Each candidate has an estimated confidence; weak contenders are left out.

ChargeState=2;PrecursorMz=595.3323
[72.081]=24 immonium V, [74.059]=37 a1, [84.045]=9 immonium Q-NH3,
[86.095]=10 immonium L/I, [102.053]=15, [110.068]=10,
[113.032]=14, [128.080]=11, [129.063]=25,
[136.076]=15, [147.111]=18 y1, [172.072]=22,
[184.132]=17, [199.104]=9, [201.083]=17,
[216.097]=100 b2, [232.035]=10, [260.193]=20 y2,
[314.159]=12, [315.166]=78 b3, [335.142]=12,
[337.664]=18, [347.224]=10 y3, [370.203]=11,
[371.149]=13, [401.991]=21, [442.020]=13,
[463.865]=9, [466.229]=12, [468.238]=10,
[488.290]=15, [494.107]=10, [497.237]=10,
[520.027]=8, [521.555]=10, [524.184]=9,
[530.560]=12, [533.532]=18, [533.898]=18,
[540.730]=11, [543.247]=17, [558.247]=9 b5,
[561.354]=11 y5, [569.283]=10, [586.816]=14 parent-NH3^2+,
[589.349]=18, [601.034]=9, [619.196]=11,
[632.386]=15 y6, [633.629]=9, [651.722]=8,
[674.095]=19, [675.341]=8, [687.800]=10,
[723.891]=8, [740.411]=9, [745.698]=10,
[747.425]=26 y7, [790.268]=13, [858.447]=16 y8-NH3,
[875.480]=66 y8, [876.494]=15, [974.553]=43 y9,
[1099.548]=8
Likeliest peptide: TNVQDALTSIK
Reliability: high
Alternative assignments: none
Mods: none
Formula: C50H88N14O19
Calculated monoisotopic mass: 1188.6350 Da
Explained intensity: 46%
Backbone bonds with an ion: 8 of 10
Protein match: Peptide chain release factor subunit 1 (erf1, I3R1D6)
Protein positions: 69-79
Protein's organism: Haloferax mediterranei
Neutral mass: 1188.650 Da
Order not fixed by the main ion series: T1-N2, L7-T8

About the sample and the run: Origin (species): Haloferax mediterranei ATCC 33500. Recorded for this sample: strain: R-4 (ATCC 33500); material: membrane fraction (detergent micelles); genotype: wild type; treatment: anaerobic with 50 mM nitrate (denitrifying); time: 6 days anaerobic incubation; medium: 20% salt water with 0.5% yeast extract; extract: Triton X-100 solubilised membrane proteins; method: reversed-phase peptide LC, positive ESI QTOF, Auto MS/MS. Enzyme: trypsin. How were the ions fragmented? By CID.